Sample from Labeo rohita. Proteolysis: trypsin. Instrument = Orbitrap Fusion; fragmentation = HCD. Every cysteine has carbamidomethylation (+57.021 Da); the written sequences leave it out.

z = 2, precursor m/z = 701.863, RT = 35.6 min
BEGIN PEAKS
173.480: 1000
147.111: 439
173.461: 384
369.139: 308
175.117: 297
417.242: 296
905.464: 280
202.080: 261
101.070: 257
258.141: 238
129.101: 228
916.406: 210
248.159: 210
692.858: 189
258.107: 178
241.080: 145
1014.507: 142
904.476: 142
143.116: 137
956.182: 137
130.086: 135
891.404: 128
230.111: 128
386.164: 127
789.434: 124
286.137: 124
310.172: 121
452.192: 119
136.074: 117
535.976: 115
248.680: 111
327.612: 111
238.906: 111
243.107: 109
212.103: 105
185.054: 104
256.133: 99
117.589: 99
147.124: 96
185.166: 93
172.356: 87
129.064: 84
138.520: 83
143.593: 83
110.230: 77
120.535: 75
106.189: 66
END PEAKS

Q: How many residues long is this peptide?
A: Residue count: 12.

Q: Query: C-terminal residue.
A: K (lysine).

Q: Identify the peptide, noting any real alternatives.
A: QEQIDNQTVVTK [99%]

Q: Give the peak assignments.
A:
ion	m/z
y1	147.111
y2	248.159
y7	789.434
y8	904.476
b2	258.107
b3	386.164
y1-H2O	129.101
y1-NH3	130.086
b2-NH3	241.080
b3-NH3	369.139
a1	101.070
a2	230.111
p-H2O^2	692.858

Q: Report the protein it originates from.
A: Spectrin alpha chain, non-erythrocytic 1 (ROHU_029382, A0A498LWN5), residues 1046 to 1057; it is shared, with other genes numbering 1.

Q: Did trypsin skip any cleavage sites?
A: There are none.

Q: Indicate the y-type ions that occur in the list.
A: y1, y2, y7 and y8.